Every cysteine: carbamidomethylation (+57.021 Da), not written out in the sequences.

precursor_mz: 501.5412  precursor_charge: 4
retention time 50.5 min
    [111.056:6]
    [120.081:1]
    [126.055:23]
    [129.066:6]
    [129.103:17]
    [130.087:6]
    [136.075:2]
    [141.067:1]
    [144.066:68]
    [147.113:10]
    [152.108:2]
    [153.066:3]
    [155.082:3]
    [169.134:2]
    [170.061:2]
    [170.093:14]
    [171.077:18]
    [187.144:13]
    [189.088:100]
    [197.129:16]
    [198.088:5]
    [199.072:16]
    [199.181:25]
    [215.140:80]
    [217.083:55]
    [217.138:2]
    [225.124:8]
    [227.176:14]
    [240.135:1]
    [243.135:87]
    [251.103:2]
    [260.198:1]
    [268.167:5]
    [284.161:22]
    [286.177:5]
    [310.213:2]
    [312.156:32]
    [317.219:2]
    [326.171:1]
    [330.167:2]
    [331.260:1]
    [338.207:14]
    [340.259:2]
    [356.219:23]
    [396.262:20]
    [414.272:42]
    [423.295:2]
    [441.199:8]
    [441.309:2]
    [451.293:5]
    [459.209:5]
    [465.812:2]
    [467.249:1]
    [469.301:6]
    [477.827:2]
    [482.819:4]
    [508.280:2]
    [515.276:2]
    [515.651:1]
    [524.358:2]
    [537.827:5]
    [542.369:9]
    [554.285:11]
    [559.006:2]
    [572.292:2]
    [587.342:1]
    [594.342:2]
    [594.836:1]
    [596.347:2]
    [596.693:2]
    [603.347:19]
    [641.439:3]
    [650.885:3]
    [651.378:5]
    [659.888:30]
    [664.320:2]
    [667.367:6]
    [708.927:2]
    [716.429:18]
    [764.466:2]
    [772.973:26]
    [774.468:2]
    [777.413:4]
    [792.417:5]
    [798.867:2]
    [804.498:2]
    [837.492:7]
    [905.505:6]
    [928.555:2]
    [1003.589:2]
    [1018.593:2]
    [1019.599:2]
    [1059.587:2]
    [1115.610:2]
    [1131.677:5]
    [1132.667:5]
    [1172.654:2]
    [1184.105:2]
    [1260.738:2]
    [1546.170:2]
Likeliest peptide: DTLELLLMNRYVKPGLK - confident, 99%
PTMs: none
Theoretical neutral mass: 2002.1285 Da
Precursor mass error: +3.6 ppm
Matched intensity: 74%
Protein: Ankyrin repeat domain-containing protein 49 (ANKRD49, Q8WVL7)
Organism: Homo sapiens
Observed mass: 2002.136 Da
Assignments: 129.10 = y1-H2O, 130.09 = y1-NH3, 136.08 = imm. Y, 147.11 = y1, 155.08 = PG internal, 187.14 = TL-CO internal, 189.09 = a2, 197.13 = TL-H2O internal, 199.07 = b2-H2O, 199.18 = LL-CO internal, 215.14 = TL internal, 217.08 = b2, 225.12 = LE-H2O internal, 227.18 = LL internal, 243.14 = LE internal, 260.20 = y2, 268.17 = PGL internal, 312.16 = b3-H2O, 317.22 = y3, 330.17 = b3, 338.21 = LEL-H2O internal, 340.26 = LLL internal, 356.22 = LEL internal, 396.26 = y4-H2O, 414.27 = y4, 441.20 = b4-H2O, 459.21 = b4, 469.30 = LELL internal, 515.28 = LMNR internal, 515.65 = y13³⁺, 537.83 = y9²⁺, 542.37 = y5, 554.29 = b5-H2O, 572.29 = b5, 594.84 = y10-NH3²⁺, 603.35 = y10²⁺, 641.44 = y6, 651.38 = y11-NH3²⁺, 659.89 = y11²⁺, 667.37 = b6-H2O, 716.43 = y12²⁺, 764.47 = y13-NH3²⁺, 772.97 = y13²⁺, 804.50 = y7, 837.49 = y14²⁺

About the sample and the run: The sample comes from Homo sapiens. Enzyme used for proteolysis: trypsin. Note that fragmentation was by HCD.